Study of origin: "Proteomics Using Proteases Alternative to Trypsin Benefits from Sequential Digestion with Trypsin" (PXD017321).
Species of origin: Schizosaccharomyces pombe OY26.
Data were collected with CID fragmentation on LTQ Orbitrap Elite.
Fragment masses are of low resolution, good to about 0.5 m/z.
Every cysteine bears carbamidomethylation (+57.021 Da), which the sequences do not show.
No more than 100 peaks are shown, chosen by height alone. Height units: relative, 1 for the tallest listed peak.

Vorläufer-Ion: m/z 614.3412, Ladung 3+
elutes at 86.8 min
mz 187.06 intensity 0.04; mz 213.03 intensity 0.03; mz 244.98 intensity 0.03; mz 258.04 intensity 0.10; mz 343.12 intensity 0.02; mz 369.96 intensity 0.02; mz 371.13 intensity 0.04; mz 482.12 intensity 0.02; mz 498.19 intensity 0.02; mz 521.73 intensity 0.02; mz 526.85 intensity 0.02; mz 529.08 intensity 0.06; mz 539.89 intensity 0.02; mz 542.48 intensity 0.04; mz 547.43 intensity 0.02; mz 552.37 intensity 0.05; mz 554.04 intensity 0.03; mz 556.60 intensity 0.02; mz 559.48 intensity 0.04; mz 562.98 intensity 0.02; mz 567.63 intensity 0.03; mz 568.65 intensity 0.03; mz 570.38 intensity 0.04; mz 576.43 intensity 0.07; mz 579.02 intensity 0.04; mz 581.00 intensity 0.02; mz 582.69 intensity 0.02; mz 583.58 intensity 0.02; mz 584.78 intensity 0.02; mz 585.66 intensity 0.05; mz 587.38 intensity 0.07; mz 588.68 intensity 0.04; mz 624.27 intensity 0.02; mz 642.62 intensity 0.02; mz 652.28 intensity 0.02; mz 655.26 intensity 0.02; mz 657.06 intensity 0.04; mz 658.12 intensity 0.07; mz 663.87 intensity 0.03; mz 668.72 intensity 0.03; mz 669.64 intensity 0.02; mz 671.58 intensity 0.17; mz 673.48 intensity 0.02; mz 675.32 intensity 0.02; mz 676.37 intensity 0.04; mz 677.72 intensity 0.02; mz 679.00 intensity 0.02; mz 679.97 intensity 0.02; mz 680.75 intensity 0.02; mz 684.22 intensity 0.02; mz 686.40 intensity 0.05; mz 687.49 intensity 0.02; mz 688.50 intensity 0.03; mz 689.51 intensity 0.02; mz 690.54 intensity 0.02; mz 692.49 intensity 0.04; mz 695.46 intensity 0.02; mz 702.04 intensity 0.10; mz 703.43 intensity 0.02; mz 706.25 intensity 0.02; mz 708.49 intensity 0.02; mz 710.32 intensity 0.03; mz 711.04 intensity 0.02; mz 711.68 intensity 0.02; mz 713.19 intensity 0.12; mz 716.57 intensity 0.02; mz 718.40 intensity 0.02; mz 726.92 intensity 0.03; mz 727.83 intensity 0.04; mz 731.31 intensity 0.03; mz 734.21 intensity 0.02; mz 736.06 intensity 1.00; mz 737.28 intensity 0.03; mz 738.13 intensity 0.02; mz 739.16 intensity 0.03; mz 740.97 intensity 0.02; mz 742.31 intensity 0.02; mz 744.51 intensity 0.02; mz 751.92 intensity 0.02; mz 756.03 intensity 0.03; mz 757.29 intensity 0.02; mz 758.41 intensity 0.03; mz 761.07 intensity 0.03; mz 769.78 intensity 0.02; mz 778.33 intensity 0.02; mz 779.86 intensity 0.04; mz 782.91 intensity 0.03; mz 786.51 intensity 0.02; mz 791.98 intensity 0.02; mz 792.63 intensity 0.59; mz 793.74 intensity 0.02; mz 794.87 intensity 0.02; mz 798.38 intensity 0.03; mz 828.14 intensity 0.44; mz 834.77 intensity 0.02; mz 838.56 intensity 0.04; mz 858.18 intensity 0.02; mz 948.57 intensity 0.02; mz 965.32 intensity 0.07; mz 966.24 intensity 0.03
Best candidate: DAAIENAALIGITVRKDA
Assignment confidence: 0.99
PTMs: none
Elemental formula: C79H137N23O27
Calculated mass: 1840.0054 Da
Protein match: Putative proline--tRNA ligase C19C7.06 (prs1, O60155)
Position in protein: 196-213
Protein's organism: Schizosaccharomyces pombe
Precursor neutral mass: 1840.002 Da
Order not shown by the fragments: D1-A2, N6-A18
Fragment annotation: 258.04 is b_3; 371.13 is b_4; 671.58 is y_13++; 736.06 is y_14++; 792.63 is y_15++; 828.14 is y_16++